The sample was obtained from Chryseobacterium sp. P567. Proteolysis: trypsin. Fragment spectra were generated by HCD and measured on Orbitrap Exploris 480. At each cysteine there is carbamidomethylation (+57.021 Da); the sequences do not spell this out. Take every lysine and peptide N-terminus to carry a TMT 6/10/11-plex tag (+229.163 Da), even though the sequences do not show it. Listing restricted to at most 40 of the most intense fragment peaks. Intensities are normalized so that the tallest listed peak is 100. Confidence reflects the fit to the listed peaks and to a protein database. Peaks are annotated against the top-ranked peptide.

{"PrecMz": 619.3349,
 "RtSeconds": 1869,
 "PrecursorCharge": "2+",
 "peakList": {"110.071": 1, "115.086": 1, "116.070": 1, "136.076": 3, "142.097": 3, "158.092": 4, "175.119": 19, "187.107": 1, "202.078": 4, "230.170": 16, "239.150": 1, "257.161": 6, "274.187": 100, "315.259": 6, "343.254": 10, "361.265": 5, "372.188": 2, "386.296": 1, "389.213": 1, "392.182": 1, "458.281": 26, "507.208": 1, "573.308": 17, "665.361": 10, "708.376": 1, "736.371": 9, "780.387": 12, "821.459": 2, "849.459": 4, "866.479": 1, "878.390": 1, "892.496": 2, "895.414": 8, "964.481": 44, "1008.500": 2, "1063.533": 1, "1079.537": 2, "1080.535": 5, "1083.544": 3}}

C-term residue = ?
Arginine, written R.

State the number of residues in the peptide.
Residue count: 8.

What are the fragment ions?
175.119 y1, 274.187 y2, 389.213 y3, 665.361 y5, 780.387 y6, 895.414 y7, 343.254 b1, 458.281 b2, 573.308 b3, 736.371 b4, 849.459 b5, 964.481 b6, 158.092 y1-17, 257.161 y2-17, 372.188 y3-17, 878.390 y7-17, 315.259 a1, 708.376 a4, 821.459 a5, 392.182 int(DYL), 507.208 int(N[Deamidated]DYL), 136.076 imm. Y, 230.170 whole tag

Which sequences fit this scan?
LN[Deamidated]DYLDVR
Estimated confidence: confident, 99%

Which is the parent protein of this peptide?
PorT family protein (EG352_22605, A0A1Z3VY40, Chryseobacterium indologenes), residues 89 to 96; the same sequence is also encoded elsewhere (other genes: 1).

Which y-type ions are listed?
y1, y2, y3, y5, y6 and y7.

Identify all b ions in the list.
b1, b2, b3, b4, b5 and b6.